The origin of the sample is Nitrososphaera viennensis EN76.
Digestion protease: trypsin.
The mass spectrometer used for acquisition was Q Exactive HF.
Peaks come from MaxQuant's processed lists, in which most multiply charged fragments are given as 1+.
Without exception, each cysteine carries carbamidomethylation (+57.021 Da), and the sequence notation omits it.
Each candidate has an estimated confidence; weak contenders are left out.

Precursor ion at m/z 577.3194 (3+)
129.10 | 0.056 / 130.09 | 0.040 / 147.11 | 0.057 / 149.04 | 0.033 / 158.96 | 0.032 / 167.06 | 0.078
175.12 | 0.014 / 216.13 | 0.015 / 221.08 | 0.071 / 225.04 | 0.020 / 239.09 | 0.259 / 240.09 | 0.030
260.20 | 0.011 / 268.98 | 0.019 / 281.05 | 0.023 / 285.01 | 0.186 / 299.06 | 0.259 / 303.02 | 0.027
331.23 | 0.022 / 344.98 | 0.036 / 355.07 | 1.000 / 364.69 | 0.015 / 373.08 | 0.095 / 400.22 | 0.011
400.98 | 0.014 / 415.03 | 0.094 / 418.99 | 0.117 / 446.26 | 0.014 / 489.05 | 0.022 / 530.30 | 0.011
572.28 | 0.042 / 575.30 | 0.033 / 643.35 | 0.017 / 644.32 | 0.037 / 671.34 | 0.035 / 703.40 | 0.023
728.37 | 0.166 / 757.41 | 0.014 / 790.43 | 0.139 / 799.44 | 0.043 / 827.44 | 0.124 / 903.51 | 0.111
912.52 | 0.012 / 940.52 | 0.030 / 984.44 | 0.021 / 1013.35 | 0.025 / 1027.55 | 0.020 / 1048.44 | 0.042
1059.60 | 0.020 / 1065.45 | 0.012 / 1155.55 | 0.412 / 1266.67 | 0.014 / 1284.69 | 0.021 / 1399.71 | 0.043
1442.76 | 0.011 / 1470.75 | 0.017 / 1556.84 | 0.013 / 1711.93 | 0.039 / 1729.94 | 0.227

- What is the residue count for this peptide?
  16 residues in total.

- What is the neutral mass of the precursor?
  Neutral mass = 3 × (m/z − 1.00728) = 1728.936 Da.

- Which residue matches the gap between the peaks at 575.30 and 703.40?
  Between the peaks lies a gap of 128.10, matching lysine (K), for which the residue mass is 128.09.

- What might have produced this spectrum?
  QRTEGVGVLSKEDAIK - 0.98

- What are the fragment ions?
  y1 (147.11), y2 (260.20), y3 (331.23), y4 (446.26), y5 (575.30), y6 (703.40), y7 (790.43), y8 (903.51), y10 (1059.60), y10++ (530.30), b5 (572.28), b6 (671.34), b7 (728.37), b7++ (364.69), b8 (827.44), b9 (940.52), b10 (1027.55), b12 (1284.69), b13 (1399.71), b14 (1470.75), y1-H2O (129.10), y1-NH3 (130.09), b12-H2O (1266.67), a6 (643.35), a8 (799.44), a9 (912.52), a14 (1442.76), precursor (1729.94)

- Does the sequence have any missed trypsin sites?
  No cut occurred after R2 and K11, so the count is 2.

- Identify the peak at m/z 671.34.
  m/z 671.34: b6, the first 6 residues (QRTEGV), charge 1+.

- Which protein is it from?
  NADH-quinone oxidoreductase subunit D (nuoD, A0A060HPD0), residues 217 to 232.